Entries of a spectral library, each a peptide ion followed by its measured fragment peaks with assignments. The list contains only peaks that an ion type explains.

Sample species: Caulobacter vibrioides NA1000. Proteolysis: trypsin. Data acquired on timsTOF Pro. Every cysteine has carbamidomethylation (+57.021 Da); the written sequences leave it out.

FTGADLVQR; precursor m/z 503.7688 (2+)
Mz 221.126 Int 37 a2 | Mz 231.111 Int 33 b2-H2O
Mz 286.153 Int 98 y2-NH3 | Mz 303.175 Int 62 y2
Mz 345.141 Int 14 int TGAD | Mz 357.179 Int 22 int GADL
Mz 377.177 Int 13 b4 | Mz 385.224 Int 32 y3-NH3
Mz 402.247 Int 63 y3 | Mz 421.232 Int 15 y8-H2O 2+
Mz 430.233 Int 39 y8 2+ | Mz 456.242 Int 51 int DLVQ
Mz 492.218 Int 17 b5 | Mz 515.328 Int 266 y4
Mz 613.329 Int 22 y5-NH3 | Mz 630.356 Int 298 y5
Mz 701.395 Int 224 y6 | Mz 758.414 Int 1000 y7
Mz 841.448 Int 17 y8-H2O | Mz 859.461 Int 455 y8
Estimated probability: 0.99

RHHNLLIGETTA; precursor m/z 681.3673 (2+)
Mz 203.102 Int 20 int TT | Mz 274.141 Int 39 y3-H2O
Mz 288.119 Int 26 int GET | Mz 294.165 Int 102 b2
Mz 377.709 Int 23 b6-NH3 2+ | Mz 389.165 Int 70 int HHN
Mz 431.223 Int 96 b3 | Mz 460.208 Int 28 y5-H2O
Mz 545.268 Int 204 b4 | Mz 577.315 Int 202 b10-H2O 2+
Mz 591.301 Int 129 y6 | Mz 627.841 Int 88 b11-H2O 2+
Mz 658.354 Int 423 b5 | Mz 672.355 Int 84 p-H2O 2+
Mz 704.386 Int 47 y7 | Mz 754.408 Int 46 b6-NH3
Mz 771.439 Int 246 b6 | Mz 856.529 Int 117 a7
Mz 884.522 Int 573 b7 | Mz 941.543 Int 246 b8
Mz 1042.585 Int 21 a9 | Mz 1068.565 Int 21 y10
Mz 1070.586 Int 610 b9 | Mz 1153.617 Int 451 b10-H2O
Mz 1171.631 Int 356 b10 | Mz 1254.678 Int 211 b11-H2O
Mz 1272.686 Int 208 b11 | Mz 1361.728 Int 1000 p
Estimated probability: 0.99

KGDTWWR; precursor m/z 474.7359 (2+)
Mz 284.125 Int 38 b3-NH3 | Mz 301.149 Int 37 b3
Mz 344.175 Int 32 y2-NH3 | Mz 361.194 Int 25 y2
Mz 385.169 Int 30 b4-NH3 | Mz 402.201 Int 44 b4
Mz 460.180 Int 60 int GDTW | Mz 465.735 Int 35 p-H2O 2+
Mz 547.278 Int 67 y3 | Mz 571.255 Int 31 b5-NH3
Mz 648.323 Int 427 y4 | Mz 763.353 Int 266 y5
Mz 774.350 Int 58 b6 | Mz 802.358 Int 61 y6-H2O
Mz 820.370 Int 1000 y6 | Mz 948.468 Int 799 p
Estimated probability: 0.99

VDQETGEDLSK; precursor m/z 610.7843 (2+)
Mz 288.119 Int 72 int ETG | Mz 325.150 Int 93 b3-H2O
Mz 343.162 Int 250 b3 | Mz 347.226 Int 101 y3
Mz 415.181 Int 79 int GEDL | Mz 462.258 Int 284 y4
Mz 472.206 Int 73 b4 | Mz 503.744 Int 171 y9 2+
Mz 561.254 Int 142 y10 2+ | Mz 591.298 Int 373 y5
Mz 601.790 Int 318 p-H2O 2+ | Mz 602.277 Int 372 p-NH3 2+
Mz 648.323 Int 793 y6 | Mz 731.358 Int 133 y7-H2O
Mz 749.364 Int 871 y7 | Mz 860.398 Int 195 y8-H2O
Mz 874.336 Int 99 b8 | Mz 878.409 Int 1000 y8
Mz 988.457 Int 613 y9-H2O | Mz 989.433 Int 381 y9-NH3
Mz 1006.464 Int 269 y9 | Mz 1103.485 Int 58 y10-H2O
Mz 1121.494 Int 682 y10
Estimated probability: 0.99